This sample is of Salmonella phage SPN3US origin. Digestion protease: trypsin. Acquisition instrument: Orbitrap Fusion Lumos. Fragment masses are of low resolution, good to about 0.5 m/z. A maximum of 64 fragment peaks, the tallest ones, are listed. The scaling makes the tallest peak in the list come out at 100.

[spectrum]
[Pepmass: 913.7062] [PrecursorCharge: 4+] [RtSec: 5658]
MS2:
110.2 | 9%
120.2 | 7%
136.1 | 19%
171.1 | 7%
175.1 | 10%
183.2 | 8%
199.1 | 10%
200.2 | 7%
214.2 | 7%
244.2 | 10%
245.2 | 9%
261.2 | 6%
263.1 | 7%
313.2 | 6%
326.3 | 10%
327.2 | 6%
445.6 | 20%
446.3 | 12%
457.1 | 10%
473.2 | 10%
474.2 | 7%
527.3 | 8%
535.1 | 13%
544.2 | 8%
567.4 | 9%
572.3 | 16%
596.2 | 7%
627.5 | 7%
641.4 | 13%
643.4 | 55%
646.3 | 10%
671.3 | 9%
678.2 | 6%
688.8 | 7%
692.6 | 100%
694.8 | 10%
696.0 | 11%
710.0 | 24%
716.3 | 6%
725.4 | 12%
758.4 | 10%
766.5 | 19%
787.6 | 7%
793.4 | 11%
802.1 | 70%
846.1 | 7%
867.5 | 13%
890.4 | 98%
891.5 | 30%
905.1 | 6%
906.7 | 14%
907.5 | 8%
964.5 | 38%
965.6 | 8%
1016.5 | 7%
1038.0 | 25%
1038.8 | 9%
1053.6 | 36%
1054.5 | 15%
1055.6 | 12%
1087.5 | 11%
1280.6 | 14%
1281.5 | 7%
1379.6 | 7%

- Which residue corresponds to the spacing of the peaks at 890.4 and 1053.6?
  The interval measures 163.2 and matches tyrosine (Y), residue mass 163.1.

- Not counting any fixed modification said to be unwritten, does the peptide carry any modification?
  Reportable modification: yes; oxidation on M18.

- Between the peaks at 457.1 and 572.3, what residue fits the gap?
  gap=115.2; residue=aspartate (D); residue mass=115.0

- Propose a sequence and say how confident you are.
    RGQDDAIMEQHHIAPIDM[Oxidation]VVVNLYPFAETVAR	0.99

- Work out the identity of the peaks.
  imm. H: 110.2
imm. F: 120.2
imm. Y: 136.1
y1: 175.1
b2: 214.2
y4: 446.3
b4: 457.1
y9++: 527.3
a5: 544.2
b5: 572.3
b17+++ or b6: 643.4
y6: 646.3
b18+++: 692.6
b12++: 710.0
b19+++: 725.4
b20+++: 758.4
b13++: 766.5
y7: 793.4
b14++: 802.1
b23+++: 867.5
y8: 890.4
y8 isotope: 891.5
b17++: 964.5
b9: 1016.5
b18++: 1038.0
y9: 1053.6
y9 isotope: 1054.5
b19++: 1087.5
y11: 1280.6

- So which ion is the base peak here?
  m/z 692.6 is assigned as b18+++, that is, the first 18 residues (RGQDDAIMEQHHIAPIDM), charge 3+.

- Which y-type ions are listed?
  y1, y4, y6, y7, y8, y9 and y11.

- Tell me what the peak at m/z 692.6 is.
  The ion observed at m/z 692.6 is b18+++. It represents the first 18 residues (RGQDDAIMEQHHIAPIDM), charge 3+.